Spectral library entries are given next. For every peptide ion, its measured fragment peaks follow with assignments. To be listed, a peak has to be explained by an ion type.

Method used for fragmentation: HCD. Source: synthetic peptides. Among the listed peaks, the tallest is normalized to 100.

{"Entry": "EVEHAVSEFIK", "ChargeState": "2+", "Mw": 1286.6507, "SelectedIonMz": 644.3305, "MZ": [110.07, 120.08, 129.10, 130.09, 147.11, 201.12, 209.10, 211.11, 217.08, 229.12, 242.19, 249.10, 260.20, 267.11, 338.14, 364.15, 407.26, 437.21, 463.22, 465.75, 467.23, 477.21, 495.22, 521.27, 530.28, 536.31, 538.26, 548.24, 566.26, 579.81, 623.34, 635.33, 647.31, 665.32, 722.41, 734.35, 752.36, 793.44, 863.39, 881.40, 930.50, 1000.47, 1010.45, 1028.46, 1041.53, 1059.54, 1123.54, 1141.55], "I": [28, 35, 28, 29, 65, 50, 9, 10, 4, 19, 5, 10, 29, 18, 8, 9, 20, 7, 4, 69, 10, 25, 20, 25, 25, 7, 8, 21, 31, 12, 31, 100, 22, 26, 41, 8, 7, 71, 30, 34, 30, 7, 21, 38, 5, 22, 5, 8], "ann": ["imm. H", "imm. F", "y1-H2O+", "y1-NH3+", "y1+", "a2+", "internal HA", "b2-H2O+", "internal SE", "b2+", "y2-H2O+", "internal EH-H2O", "y2+", "internal EH", "internal EHA", "internal SEF", "y3+", "internal VEHA", "internal VSEF", "y8++", "a4+", "b4-H2O+", "b4+", "y9-H2O++", "y9++", "y4+", "a5+", "b5-H2O+", "b5+", "y10++", "y5+", "precursor-H2O++", "b6-H2O+", "b6+", "y6+", "b7-H2O+", "b7+", "y7+", "b8-H2O+", "b8+", "y8+", "a9+", "b9-H2O+", "b9+", "y9-H2O+", "y9+", "b10-H2O+", "b10+"]}
Certainty: confident, 99%